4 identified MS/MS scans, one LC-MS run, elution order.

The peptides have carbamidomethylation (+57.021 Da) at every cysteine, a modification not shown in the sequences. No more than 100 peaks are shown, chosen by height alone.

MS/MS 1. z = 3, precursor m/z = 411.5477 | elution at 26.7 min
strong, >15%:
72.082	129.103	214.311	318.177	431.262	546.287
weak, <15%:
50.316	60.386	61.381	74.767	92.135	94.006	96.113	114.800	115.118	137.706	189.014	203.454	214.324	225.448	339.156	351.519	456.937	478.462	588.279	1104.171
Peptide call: VKEACVDLGNK
Assignment confidence: fairly high
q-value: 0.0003
What each peak is: Imm-V = 72.08, y1-H2O = 129.10, y3 = 318.18, y4 = 431.26, y5 = 546.29, b5 = 588.28

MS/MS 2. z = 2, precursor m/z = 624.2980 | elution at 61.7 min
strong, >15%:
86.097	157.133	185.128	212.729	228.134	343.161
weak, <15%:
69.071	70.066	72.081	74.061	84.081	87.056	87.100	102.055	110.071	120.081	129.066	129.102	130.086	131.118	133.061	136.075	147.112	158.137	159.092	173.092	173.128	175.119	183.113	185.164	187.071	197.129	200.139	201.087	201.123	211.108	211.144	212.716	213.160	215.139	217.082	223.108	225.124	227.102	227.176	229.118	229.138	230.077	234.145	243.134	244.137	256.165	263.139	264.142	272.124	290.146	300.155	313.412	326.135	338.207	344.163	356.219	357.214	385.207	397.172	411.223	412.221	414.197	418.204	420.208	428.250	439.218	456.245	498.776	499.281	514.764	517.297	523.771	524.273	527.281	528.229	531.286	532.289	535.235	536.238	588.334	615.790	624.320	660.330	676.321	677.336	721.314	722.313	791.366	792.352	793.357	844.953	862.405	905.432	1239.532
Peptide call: INDLAWDGESK
Assignment confidence: high
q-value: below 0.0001
What each peak is: Imm-K-NH3 = 84.08, Imm-L/I = 86.10, Imm-N = 87.06, Imm-L/I+i = 87.10, Imm-E = 102.06, y1-H2O = 129.10, y1-NH3 = 130.09, y1 = 147.11, int LA-CO = 157.13, int LA-CO+i = 158.14, Imm-W = 159.09, int LA = 185.13, int GE = 187.07, a2 = 200.14, int DL-CO = 201.12, b2-NH3 = 211.11, int ES = 217.08, b2 = 228.13, int DL = 229.12, b2+i = 229.14, int ND = 230.08, y2 = 234.15, int DLA = 300.16, b3-NH3 = 326.14, b3 = 343.16, b3+i = 344.16, int NDLA = 414.20, y4 = 420.21, a4 = 428.25, b4-NH3 = 439.22, b4 = 456.25, b5 = 527.28, y5 = 535.24, y5+i = 536.24, parent-NH3²⁺ = 615.79, y6 = 721.31, y6+i = 722.31, y7 = 792.35, y7+i = 793.36, y8 = 905.43

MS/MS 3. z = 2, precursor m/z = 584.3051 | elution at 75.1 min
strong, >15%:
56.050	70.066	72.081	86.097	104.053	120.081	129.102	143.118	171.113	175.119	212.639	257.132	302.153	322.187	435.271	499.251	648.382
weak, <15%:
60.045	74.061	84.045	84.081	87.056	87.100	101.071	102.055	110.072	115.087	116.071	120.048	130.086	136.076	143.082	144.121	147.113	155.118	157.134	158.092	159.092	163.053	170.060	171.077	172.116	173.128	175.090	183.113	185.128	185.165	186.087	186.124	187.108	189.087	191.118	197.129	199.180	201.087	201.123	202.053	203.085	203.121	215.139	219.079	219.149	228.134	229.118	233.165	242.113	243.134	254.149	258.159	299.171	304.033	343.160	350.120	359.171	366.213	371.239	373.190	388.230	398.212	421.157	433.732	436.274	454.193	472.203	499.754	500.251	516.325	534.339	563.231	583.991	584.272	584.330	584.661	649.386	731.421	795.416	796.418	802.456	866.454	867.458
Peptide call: AVMAM[Oxidation]NVLFR
Assignment confidence: high
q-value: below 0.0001
What each peak is: Imm-V = 72.08, Imm-L/I = 86.10, Imm-N = 87.06, Imm-L/I+i = 87.10, Imm-M = 104.05, Imm-F = 120.08, a2 = 143.12, a2+i = 144.12, y1-NH3 = 158.09, b2 = 171.11, b2+i = 172.12, int MA-CO = 175.09, y1 = 175.12, int MA = 203.09, int AM[Oxidation] = 219.08, b3 = 302.15, y2 = 322.19, int MAM[Oxidation] = 350.12, y6-CH4SO²⁺ = 366.21, b4 = 373.19, y6²⁺ = 398.21, y7²⁺ = 433.73, y3 = 435.27, y3+i = 436.27, y8²⁺ = 499.25, y8²⁺+i = 499.75, y8²⁺+2i = 500.25, y4-H2O = 516.33, y4 = 534.34, y5 = 648.38, y5+i = 649.39, y6-CH4SO = 731.42, y6 = 795.42, y6+i = 796.42, y7-CH4SO = 802.46, y7 = 866.45, y7+i = 867.46

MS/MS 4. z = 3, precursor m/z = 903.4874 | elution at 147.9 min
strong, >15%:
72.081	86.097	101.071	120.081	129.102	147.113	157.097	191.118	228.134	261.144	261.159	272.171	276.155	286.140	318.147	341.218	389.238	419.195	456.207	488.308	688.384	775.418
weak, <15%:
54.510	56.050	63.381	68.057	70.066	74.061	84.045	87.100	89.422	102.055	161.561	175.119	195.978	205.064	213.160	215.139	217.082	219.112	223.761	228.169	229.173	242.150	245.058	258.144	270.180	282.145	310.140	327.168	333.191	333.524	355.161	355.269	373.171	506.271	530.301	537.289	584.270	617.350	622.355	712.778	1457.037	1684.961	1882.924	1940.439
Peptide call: GVESTGAIVKPYFIQETLSAEVLEK
Assignment confidence: fairly high
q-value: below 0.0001
What each peak is: Imm-P = 70.07, Imm-V = 72.08, y1²⁺ = 74.06, Imm-E-H2O = 84.05, Imm-L/I = 86.10, Imm-L/I+i = 87.10, Imm-Q = 101.07, Imm-E = 102.06, Imm-F = 120.08, a2 = 129.10, y1 = 147.11, b2 = 157.10, int IV = 213.16, int TL = 215.14, int ES = 217.08, int VK = 228.17, int IQ = 242.15, a3 = 258.14, int FI = 261.16, y2 = 276.16, b3 = 286.14, int GAIV = 341.22, b4-H2O = 355.16, b4 = 373.17, y3 = 389.24, b5-H2O = 456.21, y4 = 488.31, b7-H2O = 584.27, y5 = 617.35, y6 = 688.38, y7 = 775.42

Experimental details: Sample from Cryptococcus neoformans VNI. Sample conditions: strain: clinical isolate 2807 (VNI); material: cytoplasmic protein extract of yeast cells; medium: minimal medium. Proteins were proteolysed with trypsin. Instrument for these spectra: Q Exactive HF.